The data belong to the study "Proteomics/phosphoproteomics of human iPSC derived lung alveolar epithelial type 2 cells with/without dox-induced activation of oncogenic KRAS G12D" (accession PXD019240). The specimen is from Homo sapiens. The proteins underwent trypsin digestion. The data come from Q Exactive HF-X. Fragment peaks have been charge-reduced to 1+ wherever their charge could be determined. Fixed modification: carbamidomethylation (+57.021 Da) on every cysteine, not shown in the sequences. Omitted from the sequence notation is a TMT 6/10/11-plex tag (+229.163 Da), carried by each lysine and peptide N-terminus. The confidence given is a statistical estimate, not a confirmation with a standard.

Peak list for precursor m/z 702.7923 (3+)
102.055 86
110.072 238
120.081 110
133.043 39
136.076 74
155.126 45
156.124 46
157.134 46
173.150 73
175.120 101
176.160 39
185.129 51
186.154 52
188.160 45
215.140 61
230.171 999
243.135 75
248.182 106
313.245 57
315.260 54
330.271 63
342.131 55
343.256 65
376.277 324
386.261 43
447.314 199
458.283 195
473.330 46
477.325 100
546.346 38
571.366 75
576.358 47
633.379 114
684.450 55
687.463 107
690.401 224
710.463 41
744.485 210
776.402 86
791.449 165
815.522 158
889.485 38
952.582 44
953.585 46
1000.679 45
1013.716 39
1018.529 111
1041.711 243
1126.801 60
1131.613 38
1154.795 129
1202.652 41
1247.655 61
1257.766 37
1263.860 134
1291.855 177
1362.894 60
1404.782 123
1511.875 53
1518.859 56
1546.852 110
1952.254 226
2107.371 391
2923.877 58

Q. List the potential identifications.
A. LDILKIHAGPITK
P(correct): 0.99
Lower-ranked matches: none in contention

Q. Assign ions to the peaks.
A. intact tag = 230.171; y1 = 376.277; b5 = 1041.711; immonium H = 110.072; y5 = 744.485; b2 = 458.283; b7 = 1291.855; y6 = 815.522; a7 = 1263.860; b6 = 1154.795; y4 = 687.463; y2 = 477.325; b3 = 571.366; b1 = 343.256; b8 = 1362.894; a6 = 1126.801; b4 = 684.450; a1 = 315.260; y7 13C = 953.585; y7 = 952.582; b9^2 = 710.463; a5 = 1013.716

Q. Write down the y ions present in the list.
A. y1, y2, y4, y5, y6 and y7.